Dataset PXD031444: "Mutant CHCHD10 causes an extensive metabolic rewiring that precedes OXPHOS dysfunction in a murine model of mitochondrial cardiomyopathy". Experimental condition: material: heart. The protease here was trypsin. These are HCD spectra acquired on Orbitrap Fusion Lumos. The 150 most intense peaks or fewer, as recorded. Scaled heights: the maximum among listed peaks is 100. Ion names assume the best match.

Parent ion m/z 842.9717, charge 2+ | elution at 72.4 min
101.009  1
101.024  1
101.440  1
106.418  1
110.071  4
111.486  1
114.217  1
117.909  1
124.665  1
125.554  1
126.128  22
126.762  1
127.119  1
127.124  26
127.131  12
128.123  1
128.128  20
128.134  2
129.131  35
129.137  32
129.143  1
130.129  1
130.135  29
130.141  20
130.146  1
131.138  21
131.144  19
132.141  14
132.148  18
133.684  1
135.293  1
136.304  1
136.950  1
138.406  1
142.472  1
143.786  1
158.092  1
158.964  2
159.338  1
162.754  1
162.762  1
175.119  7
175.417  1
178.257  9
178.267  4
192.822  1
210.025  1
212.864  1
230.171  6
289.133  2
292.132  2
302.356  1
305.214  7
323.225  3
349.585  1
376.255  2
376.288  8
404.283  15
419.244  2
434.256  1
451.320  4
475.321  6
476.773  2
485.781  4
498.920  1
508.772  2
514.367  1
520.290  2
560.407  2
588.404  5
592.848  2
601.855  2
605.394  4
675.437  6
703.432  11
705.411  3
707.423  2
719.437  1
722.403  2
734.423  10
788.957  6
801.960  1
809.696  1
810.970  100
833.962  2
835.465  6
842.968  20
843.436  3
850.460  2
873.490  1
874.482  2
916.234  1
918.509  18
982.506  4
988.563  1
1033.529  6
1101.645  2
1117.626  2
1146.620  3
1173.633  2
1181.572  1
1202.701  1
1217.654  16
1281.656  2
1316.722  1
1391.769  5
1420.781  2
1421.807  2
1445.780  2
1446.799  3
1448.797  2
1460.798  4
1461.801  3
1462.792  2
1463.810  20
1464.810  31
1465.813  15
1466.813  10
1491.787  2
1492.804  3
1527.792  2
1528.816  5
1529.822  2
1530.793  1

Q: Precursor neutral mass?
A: Take the m/z, subtract 1.00728, multiply what remains by 2, and you get 1683.929 Da.

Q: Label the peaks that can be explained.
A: y1+ (175.119) | y3+ (419.244) | y4+ (520.290) | y6+ (734.423) | y7+ (835.465) | y8+ (982.506) | y11+ (1281.656) | b1+ (404.283) | b2+ (475.321) | b3+ (588.404) | b4+ (703.432) | b5+ (850.460) | y1-NH3+ (158.092) | y2-NH3+ (289.133) | y8-CH4SO+ (918.509) | y9-CH4SO+ (1033.529) | y10-CH4SO+ (1146.620) | y11-CH4SO+ (1217.654) | b7-CH4SO+ (988.563) | b8-CH4SO+ (1101.645) | b9-CH4SO+ (1202.701) | b11-H2O+ (1492.804) | a1+ (376.288) | a3+ (560.407) | a4+ (675.437) | parent-CH4SO++ (810.970) | parent-H2O++ (833.962) | parent++ (842.968) | whole tag (305.214) | tag reporter (126.128) | tag reporter (127.119) | tag reporter (127.124) | tag reporter (127.131) | tag reporter (128.123) | tag reporter (128.128) | tag reporter (128.134) | tag reporter (129.131) | tag reporter (129.137) | tag reporter (129.143) | tag reporter (130.129) | tag reporter (130.135) | tag reporter (130.141) | tag reporter (130.146) | tag reporter (131.138) | tag reporter (131.144) | tag reporter (132.141) | tag reporter (132.148)

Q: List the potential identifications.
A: (tmtpro)-VALDM(ox)TTLTIMR [confident]

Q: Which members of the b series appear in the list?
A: b1, b2, b3, b4 and b5.

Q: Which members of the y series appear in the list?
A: y1, y3, y4, y6, y7, y8 and y11.

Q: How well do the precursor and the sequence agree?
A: The calculated m/z equals 842.9685; accordingly, the error equals +3.8 ppm.